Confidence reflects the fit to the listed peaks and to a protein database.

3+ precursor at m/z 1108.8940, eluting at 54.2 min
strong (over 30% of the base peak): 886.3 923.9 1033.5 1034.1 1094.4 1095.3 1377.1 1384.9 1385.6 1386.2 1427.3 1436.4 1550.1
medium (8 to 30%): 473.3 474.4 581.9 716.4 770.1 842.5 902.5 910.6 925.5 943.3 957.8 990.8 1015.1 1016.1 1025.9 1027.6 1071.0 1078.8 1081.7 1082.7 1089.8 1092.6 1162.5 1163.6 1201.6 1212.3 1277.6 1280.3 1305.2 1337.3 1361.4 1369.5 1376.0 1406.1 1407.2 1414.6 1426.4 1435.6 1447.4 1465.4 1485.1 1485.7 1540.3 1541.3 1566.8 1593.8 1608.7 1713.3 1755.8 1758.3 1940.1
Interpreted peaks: 473.3 [y4] | 581.9 [y10(2+)] | 716.4 [y6] | 886.3 [y15(2+)] | 902.5 [y8] | 923.9 [y24(3+)] | 957.8 [y25(3+)] | 990.8 [y26(3+)] | 1033.5 [y27(3+)] | 1094.4 [y18(2+)] | 1162.5 [y10] | 1201.6 [y20(2+)] | 1212.3 [b21(2+)] | 1277.6 [y11] | 1305.2 [b23(2+)] | 1369.5 [b24(2+)] | 1384.9 [y24(2+)] | 1435.6 [y25(2+)] | 1485.7 [y26(2+)] | 1540.3 [b27(2+)] | 1550.1 [y27(2+)] | 1566.8 [b28-18(2+)] | 1755.8 [b16]
Proposed sequence: IIEVTPNGVVDRMETTYEDFLADKDVQAR
Estimated confidence: 99%
Chemical formula: C144H230N38O50S; Calculated mass: 3323.6344 Da; Precursor mass error: +7.8 ppm; Share of listed intensity explained: 49%; Bonds covered: 15 of 28; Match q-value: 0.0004; Protein's organism: Trichococcus patagoniensis

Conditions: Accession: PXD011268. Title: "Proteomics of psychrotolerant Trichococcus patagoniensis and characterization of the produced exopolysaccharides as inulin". The specimen is from Trichococcus patagoniensis. Recorded for this sample: strain: DSM 18806T; material: cells; treatment: growth at 30 °C; extract: French press lysate, in-gel tryptic digest; fraction: gel slice b. Digestion: trypsin. Acquired on LTQ Orbitrap with CID. Low-resolution MS/MS; allow 0.5 m/z on fragment masses.